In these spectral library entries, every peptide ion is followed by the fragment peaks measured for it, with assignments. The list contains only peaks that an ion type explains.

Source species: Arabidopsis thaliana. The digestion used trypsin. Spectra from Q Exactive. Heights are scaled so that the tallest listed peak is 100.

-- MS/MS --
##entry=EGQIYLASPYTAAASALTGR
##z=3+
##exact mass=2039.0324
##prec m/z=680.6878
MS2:
136.076 , 36 (immonium Y)
175.120 , 18 (y1+)
232.141 , 14 (y2+)
297.121 , 61 (b3-H2O+)
315.132 , 47 (b3+)
333.189 , 26 (y3+)
344.160 , 31 (PYT-H2O internal)
348.194 , 38 (YLA internal)
362.171 , 19 (PYT internal)
410.207 , 26 (b4-H2O+)
428.214 , 14 (b4+)
446.277 , 49 (y4+)
517.313 , 42 (y5+)
573.268 , 24 (b5-H2O+)
591.278 , 23 (b5+)
604.347 , 100 (y6+)
675.382 , 96 (y7+)
746.419 , 85 (y8+)
817.456 , 50 (y9+)
844.414 , 13 (b8-H2O+)
862.434 , 19 (b8+)
918.505 , 48 (y10+)
Reliability: confident

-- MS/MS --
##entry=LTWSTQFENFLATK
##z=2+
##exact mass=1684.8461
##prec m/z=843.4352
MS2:
120.082 , 32 (immonium F)
129.103 , 20 (y1-H2O+)
147.114 , 12 (y1+)
159.093 , 100 (immonium W)
187.146 , 10 (a2+)
197.130 , 7 (b2-H2O+)
215.141 , 11 (b2+)
230.115 , 4 (TQ internal)
248.162 , 12 (y2+)
260.141 , 7 (TW-CO internal)
274.120 , 4 (WS internal)
276.136 , 37 (QF internal)
288.136 , 9 (TW internal)
319.198 , 17 (y3+)
383.209 , 12 (b3-H2O+)
391.161 , 4 (FEN internal)
432.284 , 12 (y4+)
579.351 , 9 (y5+)
693.400 , 13 (y6+)
822.445 , 16 (y7+)
969.509 , 35 (y8+)
1080.544 , 8 (y9-NH3+)
1097.573 , 13 (y9+)
1198.611 , 22 (y10+)
1268.630 , 3 (y11-NH3+)
1285.651 , 28 (y11+)
1471.725 , 7 (y12+)
Reliability: confident

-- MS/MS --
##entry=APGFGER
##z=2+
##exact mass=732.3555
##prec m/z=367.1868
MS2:
120.082 , 4 (immonium F)
127.088 , 3 (PG-CO internal)
141.103 , 18 (a2+)
155.082 , 12 (PG internal)
158.093 , 2 (y1-NH3+)
169.099 , 3 (b2+)
175.120 , 10 (y1+)
331.668 , 40 (y6++)
344.161 , 3 (y3-NH3+)
361.185 , 13 (y3+)
508.256 , 16 (y4+)
548.251 , 2 (y5-NH3+)
565.276 , 100 (y5+)
662.329 , 9 (y6+)
Reliability: confident

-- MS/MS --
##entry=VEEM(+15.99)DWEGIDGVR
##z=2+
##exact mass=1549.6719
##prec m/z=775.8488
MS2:
159.092 , 25 (immonium W)
175.120 , 100 (y1+)
201.124 , 75 (a2+)
229.119 , 52 (b2+)
331.209 , 73 (y3+)
358.163 , 12 (b3+)
446.238 , 32 (y4+)
616.347 , 100 (y6+)
727.372 , 20 (y7-H2O+)
745.388 , 92 (y7+)
931.470 , 68 (y8+)
1046.496 , 66 (y9+)
1193.528 , 24 (y10+)
Reliability: confident

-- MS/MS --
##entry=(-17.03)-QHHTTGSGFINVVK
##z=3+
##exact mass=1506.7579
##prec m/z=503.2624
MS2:
120.082 , 100 (immonium F)
129.103 , 39 (y1-H2O+)
130.087 , 24 (y1-NH3+)
147.114 , 35 (y1+)
173.130 , 10 (y3++)
186.124 , 10 (NV-CO internal)
214.120 , 15 (NV internal)
228.136 , 24 (IN internal)
246.182 , 27 (y2+)
249.099 , 9 (b2+)
285.625 , 8 (b5-H2O++)
313.187 , 8 (NVV internal)
327.203 , 20 (INV internal)
345.253 , 9 (y3+)
357.654 , 11 (b7-H2O++)
358.160 , 9 (a3+)
375.205 , 8 (FIN internal)
386.161 , 31 (b3+)
442.268 , 8 (y4-NH3+)
459.295 , 39 (y4+)
487.204 , 17 (b4+)
570.245 , 9 (b5-H2O+)
572.380 , 47 (y5+)
588.257 , 7 (b5+)
627.265 , 12 (b6-H2O+)
645.278 , 10 (b6+)
714.301 , 12 (b7-H2O+)
719.452 , 13 (y6+)
771.321 , 21 (b8-H2O+)
776.473 , 16 (y7+)
789.333 , 16 (b8+)
936.403 , 13 (b9+)
Reliability: confident